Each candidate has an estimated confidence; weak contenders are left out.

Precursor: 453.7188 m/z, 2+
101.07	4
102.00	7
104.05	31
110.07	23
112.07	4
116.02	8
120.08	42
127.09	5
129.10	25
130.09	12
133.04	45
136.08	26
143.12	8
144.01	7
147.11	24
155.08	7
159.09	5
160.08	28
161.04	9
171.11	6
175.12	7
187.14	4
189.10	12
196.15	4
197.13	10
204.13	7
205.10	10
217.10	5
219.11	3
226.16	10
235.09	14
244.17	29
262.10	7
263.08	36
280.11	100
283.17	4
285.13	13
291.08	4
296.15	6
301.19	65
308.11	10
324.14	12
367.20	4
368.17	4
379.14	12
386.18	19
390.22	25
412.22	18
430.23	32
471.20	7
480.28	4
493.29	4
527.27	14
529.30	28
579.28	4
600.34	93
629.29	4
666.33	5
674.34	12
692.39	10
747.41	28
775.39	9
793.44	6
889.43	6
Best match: MTFHWGK, 99%
Cleavages seen: 6 of 6; Protein match: Receptor-type tyrosine-protein phosphatase zeta (Ptprz1, Q62656); Taxon: Rattus norvegicus; Neutral mass: 905.423 Da
Ion assignments:
101.07	4 ?
102.00	7 ?
104.05	31 immonium M
110.07	23 immonium H
112.07	4 ?
116.02	8 ?
120.08	42 immonium F
127.09	5 ?
129.10	25 y1-H2O
130.09	12 y1-NH3
133.04	45 ?
136.08	26 ?
143.12	8 ?
144.01	7 ?
147.11	24 y1
155.08	7 ?
159.09	5 immonium W
160.08	28 ?
161.04	9 ?
171.11	6 ?
175.12	7 ?
187.14	4 ?
189.10	12 ?
196.15	4 ?
197.13	10 ?
204.13	7 y2
205.10	10 a2
217.10	5 ?
219.11	3 ?
226.16	10 ?
235.09	14 ?
244.17	29 ?
262.10	7 ?
263.08	36 ?
280.11	100 ?
283.17	4 ?
285.13	13 ?
291.08	4 ?
296.15	6 ?
301.19	65 ?
308.11	10 ?
324.14	12 ?
367.20	4 ?
368.17	4 TFH-H2O internal
379.14	12 ?
386.18	19 TFH internal
390.22	25 y3
412.22	18 ?
430.23	32 ?
471.20	7 ?
480.28	4 ?
493.29	4 ?
527.27	14 y4
529.30	28 ?
579.28	4 ?
600.34	93 ?
629.29	4 ?
666.33	5 ?
674.34	12 y5
692.39	10 ?
747.41	28 ?
775.39	9 y6
793.44	6 ?
889.43	6 ?

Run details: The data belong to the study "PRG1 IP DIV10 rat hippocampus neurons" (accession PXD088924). Taxonomy: Rattus norvegicus. The sample: material: primary hippocampal neurons, immunoprecipitate; time: 10 days in vitro. The sample was digested using trypsin. Mass spectrometer: Q Exactive HF-X. These are deconvoluted peaks, so an ion of higher charge, the precursor included, can appear at its 1+ m/z.